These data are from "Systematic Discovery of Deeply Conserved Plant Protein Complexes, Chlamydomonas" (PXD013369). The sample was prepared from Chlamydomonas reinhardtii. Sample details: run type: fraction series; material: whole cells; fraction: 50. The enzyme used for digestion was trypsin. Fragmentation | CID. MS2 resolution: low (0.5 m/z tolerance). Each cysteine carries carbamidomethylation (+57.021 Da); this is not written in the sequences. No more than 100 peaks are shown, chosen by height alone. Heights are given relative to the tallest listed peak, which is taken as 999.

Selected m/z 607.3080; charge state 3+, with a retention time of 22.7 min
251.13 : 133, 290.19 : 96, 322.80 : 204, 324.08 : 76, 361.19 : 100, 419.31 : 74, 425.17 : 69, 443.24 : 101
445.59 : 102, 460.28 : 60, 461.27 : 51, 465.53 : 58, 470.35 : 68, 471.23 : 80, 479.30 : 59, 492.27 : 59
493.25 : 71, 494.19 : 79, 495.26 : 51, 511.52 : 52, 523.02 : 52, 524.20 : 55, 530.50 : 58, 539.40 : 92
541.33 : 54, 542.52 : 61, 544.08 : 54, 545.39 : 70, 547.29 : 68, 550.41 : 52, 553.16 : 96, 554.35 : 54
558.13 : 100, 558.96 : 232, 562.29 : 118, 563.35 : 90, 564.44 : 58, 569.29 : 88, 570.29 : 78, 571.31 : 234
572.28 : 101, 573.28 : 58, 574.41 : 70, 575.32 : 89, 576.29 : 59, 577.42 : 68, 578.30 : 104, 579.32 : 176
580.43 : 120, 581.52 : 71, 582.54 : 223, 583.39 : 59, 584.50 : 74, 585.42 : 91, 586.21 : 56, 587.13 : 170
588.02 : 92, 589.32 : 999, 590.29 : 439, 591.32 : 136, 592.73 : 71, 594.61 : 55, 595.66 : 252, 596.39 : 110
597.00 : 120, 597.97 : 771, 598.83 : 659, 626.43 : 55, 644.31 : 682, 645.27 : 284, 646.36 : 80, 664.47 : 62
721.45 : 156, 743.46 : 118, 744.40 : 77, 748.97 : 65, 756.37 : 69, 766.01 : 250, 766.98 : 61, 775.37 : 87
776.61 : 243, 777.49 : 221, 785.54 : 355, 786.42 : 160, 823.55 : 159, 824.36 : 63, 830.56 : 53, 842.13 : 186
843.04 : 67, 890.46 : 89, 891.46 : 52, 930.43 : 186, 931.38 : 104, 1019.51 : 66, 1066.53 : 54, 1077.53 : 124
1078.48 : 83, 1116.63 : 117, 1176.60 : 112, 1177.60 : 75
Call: HLQNNPPEFVPKEDR
Probability: 99%
PTMs: none
Chemical formula: C80H122N24O25
Backbone bonds with an ion: 13 of 14
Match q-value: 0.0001
From protein: Peptidase M20 dimerisation domain-containing protein (CHLRE_02g105500v5, A8I459)
Residues: 26-40
Observed mass: 1818.902 Da
Ion assignments:
b2: 251.13
y2: 290.19
y5^2+: 322.80
b3-H2O: 361.19
y3: 419.31
y7^2+: 445.59
b4: 493.25
b9^2+: 539.40
y4: 547.29
y9^2+: 558.96
y5: 644.31
y5 M+1: 645.27
y11^2+: 664.47
y12^2+: 721.45
y6: 743.46
b13^2+: 766.01
y13^2+: 785.54
b14^2+: 823.55
y14^2+: 842.13
y7: 890.46
y7 M+1: 891.46
b8: 930.43
b8 M+1: 931.38
y8: 1019.51
b9: 1077.53
b9 M+1: 1078.48
y9: 1116.63
b10: 1176.60
b10 M+1: 1177.60